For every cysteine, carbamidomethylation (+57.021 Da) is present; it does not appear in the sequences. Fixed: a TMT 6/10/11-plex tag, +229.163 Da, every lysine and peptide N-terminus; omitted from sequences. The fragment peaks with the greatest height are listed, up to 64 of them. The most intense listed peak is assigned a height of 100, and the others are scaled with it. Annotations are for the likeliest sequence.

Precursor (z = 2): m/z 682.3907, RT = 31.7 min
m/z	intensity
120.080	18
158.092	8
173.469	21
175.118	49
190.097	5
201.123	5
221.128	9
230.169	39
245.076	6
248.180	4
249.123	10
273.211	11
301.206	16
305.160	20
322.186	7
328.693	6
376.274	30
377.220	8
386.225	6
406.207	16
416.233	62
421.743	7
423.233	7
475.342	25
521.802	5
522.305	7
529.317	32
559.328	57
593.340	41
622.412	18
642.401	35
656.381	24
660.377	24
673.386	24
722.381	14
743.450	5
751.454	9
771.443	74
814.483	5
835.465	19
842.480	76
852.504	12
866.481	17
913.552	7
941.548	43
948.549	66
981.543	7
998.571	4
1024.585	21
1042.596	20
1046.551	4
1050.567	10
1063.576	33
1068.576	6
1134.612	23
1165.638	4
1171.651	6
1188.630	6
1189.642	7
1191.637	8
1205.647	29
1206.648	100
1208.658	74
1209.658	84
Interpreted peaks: 175.118 -> y1 +R, 322.186 -> y2 +F, 423.233 -> y3 +T, 522.305 -> y4 +V, 593.340 -> y5 +A, 722.381 -> y6 +E, 835.465 -> y7 +L, 948.549 -> y8 +L, 1063.576 -> y9 +D, 301.206 -> b1 +A, 416.233 -> b2 +D, 529.317 -> b3 +L, 642.401 -> b4 +L, 771.443 -> b5 +E, 842.480 -> b6 +A, 941.548 -> b7 +V, 1042.596 -> b8 +T, 158.092 -> y1-NH3, 305.160 -> y2-NH3, 406.207 -> y3-NH3, 1046.551 -> y9-NH3, 1024.585 -> b8-H2O, 1171.651 -> b9-H2O, 273.211 -> a1, 743.450 -> a5, 814.483 -> a6, 913.552 -> a7, 673.386 -> p-H2O++, 201.123 -> internal VT, 221.128 -> internal TF-CO, 249.123 -> internal TF, 120.080 -> immonium F, 230.169 -> tag ion
Ranking:
1. ADLLEAVTFR 99%
Modifications: only the fixed ones
Theoretical neutral mass: 1362.7710 Da
Error: -3.0 ppm
Share of listed intensity explained: 55%
Bonds covered: 9 of 9
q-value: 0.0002
From protein: Phosphoacetylglucosamine mutase (CTHT_0052760, G0SDR9)
Residues: 37-46
Observed mass: 1362.767 Da
Order not fixed by the main ion series: none

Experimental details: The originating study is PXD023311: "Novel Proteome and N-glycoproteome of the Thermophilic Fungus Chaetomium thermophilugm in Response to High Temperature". Species: Thermochaetoides thermophila. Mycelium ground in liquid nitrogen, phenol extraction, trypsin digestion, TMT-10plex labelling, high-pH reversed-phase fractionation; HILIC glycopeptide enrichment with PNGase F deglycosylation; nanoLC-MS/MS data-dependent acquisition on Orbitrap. The sample: strain: CGMCC 3.17990; material: mycelium; medium: CCM medium; time: 3 days growth; temperature: 30, 50 and 55 °C mixed in one TMT set; fraction: 10. Proteins were subjected to digestion with trypsin. Spectra from Q Exactive Plus, fragmentation method HCD.